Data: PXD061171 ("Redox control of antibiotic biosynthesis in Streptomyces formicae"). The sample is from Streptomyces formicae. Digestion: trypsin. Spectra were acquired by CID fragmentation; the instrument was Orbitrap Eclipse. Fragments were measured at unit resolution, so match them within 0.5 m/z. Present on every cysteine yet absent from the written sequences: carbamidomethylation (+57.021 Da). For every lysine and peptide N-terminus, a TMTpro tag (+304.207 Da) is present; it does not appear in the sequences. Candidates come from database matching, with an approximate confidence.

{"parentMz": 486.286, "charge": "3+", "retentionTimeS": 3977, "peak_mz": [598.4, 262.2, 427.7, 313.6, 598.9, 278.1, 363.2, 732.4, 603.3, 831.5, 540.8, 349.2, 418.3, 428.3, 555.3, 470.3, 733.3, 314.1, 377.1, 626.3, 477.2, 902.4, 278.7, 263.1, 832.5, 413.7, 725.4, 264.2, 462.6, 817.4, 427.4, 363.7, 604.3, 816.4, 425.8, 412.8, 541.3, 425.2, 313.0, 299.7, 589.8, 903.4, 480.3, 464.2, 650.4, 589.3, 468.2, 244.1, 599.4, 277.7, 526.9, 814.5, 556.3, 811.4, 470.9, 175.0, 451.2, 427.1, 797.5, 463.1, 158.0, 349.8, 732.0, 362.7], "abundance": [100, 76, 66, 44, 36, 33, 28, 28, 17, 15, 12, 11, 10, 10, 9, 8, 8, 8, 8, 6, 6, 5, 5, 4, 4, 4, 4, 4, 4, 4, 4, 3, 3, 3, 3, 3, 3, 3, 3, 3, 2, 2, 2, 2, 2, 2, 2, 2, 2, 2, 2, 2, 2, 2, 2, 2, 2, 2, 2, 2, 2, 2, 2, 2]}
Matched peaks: 262.2 is y2 +SR, 377.1 is y3 +D, 603.3 is y5 +IL, 732.4 is y6 +E, 831.5 is y7 +V, 902.4 is y8 +A, 418.3 is b1 +L, 555.3 is b2 +H, 278.1 is b2²⁺, 626.3 is b3 +A, 313.6 is b3²⁺, 725.4 is b4 +V, 363.2 is b4²⁺, 427.7 is b5²⁺ +E, 540.8 is b7²⁺ +IL, 244.1 is y2-H2O, 589.3 is b8-H2O²⁺, 598.4 is a3 or b8²⁺, 556.3 is b2 M+1, 604.3 is y5 M+1, 733.3 is y6 M+1, 832.5 is y7 M+1, 903.4 is y8 M+1
Sequences that fit:
1. LHAVEILDSR - confident
Molecular formula: C58[13C]7H110N16[15N]2O19
Calculated monoisotopic mass: 1455.8370 Da
Share of listed intensity explained: 74%
Bonds covered: 7 of 9
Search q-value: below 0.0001
Protein match: Enolase (eno, A0A291QCA6)
Order not fixed by the main ion series: S9-R10